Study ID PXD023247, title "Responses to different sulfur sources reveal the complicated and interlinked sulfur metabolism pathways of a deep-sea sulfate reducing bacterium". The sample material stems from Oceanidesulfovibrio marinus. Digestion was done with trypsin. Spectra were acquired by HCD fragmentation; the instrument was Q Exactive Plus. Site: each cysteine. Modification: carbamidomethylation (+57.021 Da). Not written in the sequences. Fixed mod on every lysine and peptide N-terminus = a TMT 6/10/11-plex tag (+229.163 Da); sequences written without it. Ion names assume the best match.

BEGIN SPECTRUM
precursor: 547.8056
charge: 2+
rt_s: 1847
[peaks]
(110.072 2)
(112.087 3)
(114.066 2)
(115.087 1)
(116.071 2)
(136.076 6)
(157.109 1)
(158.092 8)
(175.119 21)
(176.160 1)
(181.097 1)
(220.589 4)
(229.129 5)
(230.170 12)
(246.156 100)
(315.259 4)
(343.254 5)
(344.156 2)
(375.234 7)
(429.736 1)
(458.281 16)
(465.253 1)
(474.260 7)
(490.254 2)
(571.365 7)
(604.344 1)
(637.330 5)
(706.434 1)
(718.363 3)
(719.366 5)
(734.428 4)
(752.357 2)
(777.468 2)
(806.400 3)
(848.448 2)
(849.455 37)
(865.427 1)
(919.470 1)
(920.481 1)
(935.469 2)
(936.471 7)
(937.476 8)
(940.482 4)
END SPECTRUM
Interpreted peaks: y2 at 246.156 | b5 at 849.455 | y1 at 175.119 | b2 at 458.281 | tag ion at 230.170 | y1-NH3 at 158.092 | b3 at 571.365 | Imm-Y at 136.076 | b1 at 343.254 | y5 at 637.330 | y2-NH3 at 229.129 | b4 at 734.428 | a1 at 315.259 | Imm-R-NH3 at 112.087 | y6 at 752.357 | y3-NH3 at 344.156 | y1-H2O at 157.109 | a4 at 706.434
First choice: IDLYDAR [confident, 99%]
Mods: only the fixed ones | Chemical formula: C46[13C]4H80N11[15N]O15 | Share of listed intensity explained: 77% | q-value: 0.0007 | Order not shown by the fragments: none